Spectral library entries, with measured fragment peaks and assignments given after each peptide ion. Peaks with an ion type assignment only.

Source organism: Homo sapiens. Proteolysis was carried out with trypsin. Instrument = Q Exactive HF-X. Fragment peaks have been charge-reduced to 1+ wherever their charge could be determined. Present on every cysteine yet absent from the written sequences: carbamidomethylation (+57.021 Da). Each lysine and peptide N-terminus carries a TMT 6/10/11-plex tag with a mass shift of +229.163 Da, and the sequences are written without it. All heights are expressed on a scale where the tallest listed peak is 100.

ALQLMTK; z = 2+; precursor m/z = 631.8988
104.05 : 6 = Imm-M, 230.17 : 100 = cleaved tag, 273.21 : 14 = a1
301.21 : 27 = b1, 358.27 : 6 = y1-H2O, 376.28 : 31 = y1
386.30 : 6 = a2, 414.29 : 16 = b2, 477.32 : 13 = y2
542.35 : 25 = b3, 608.37 : 12 = y3, 655.44 : 14 = b4
721.45 : 8 = y4, 786.48 : 6 = b5, 849.51 : 5 = y5
1262.79 : 42 = precursor
Reliability: firm

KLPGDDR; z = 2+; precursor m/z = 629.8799
112.09 : 14 = Imm-R-NH3, 158.09 : 7 = y1-NH3, 175.12 : 100 = y1
230.17 : 43 = cleaved tag, 273.12 : 8 = y2-NH3, 290.15 : 80 = y2
542.83 : 10 = b6^2, 587.43 : 24 = b1, 700.51 : 9 = b2
969.62 : 35 = b5, 1258.76 : 75 = precursor
Reliability: good

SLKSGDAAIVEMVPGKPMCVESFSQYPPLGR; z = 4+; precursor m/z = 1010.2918
136.08 : 5 = Imm-Y, 175.12 : 8 = y1, 229.12 : 6 = int. VE
230.17 : 43 = cleaved tag, 317.20 : 4 = b1, 442.28 : 6 = y4
512.34 : 19 = int. PGK, 522.31 : 9 = y5-NH3, 539.33 : 27 = y5
702.40 : 6 = y6, 787.55 : 4 = b3, 917.49 : 6 = y8
1046.63 : 80 = b6, 1064.55 : 5 = y9, 1117.67 : 33 = b7
1151.59 : 8 = y10, 1160.71 : 18 = a8, 1188.70 : 100 = b8
1273.79 : 15 = a9, 1280.63 : 5 = y11, 1301.79 : 75 = b9
1400.86 : 42 = b10, 1501.90 : 5 = a11, 1529.90 : 95 = b11
1660.94 : 27 = b12, 1760.01 : 10 = b13
Reliability: firm